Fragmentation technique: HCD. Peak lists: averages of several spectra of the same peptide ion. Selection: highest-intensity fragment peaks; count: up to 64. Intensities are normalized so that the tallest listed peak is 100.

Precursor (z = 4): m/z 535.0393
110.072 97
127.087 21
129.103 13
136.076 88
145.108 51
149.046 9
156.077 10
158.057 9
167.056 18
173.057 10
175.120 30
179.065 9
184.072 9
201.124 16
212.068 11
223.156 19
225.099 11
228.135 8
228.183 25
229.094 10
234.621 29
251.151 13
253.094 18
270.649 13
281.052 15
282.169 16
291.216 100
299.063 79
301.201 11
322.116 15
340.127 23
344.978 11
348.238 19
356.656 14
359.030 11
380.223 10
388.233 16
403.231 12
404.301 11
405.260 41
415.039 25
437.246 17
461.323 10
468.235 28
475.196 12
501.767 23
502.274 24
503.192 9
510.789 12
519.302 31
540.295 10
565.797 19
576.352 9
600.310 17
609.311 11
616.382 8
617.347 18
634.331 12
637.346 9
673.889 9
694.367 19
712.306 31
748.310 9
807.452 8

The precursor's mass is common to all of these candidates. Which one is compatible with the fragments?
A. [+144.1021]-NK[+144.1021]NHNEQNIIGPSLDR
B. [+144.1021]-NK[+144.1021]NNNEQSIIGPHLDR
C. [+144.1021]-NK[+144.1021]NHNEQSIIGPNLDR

Answer: B
Matched b and y ions: 3 for A, 12 for B and 2 for C.

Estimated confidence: 99%
Peaks accounted for: {"imm(H)": 110.072, "intact tag": 145.108, "y1": 175.120, "y4(2+)": 270.649, "b4(2+)": 380.223, "y3": 403.231, "b5(2+)": 437.246, "b6(2+)": 501.767, "b6(2+) iso1": 502.274, "y4": 540.295, "b7(2+)": 565.797, "b8-18(2+)": 600.310, "b8(2+)": 609.311, "y5": 637.346, "y6": 694.367, "y7": 807.452}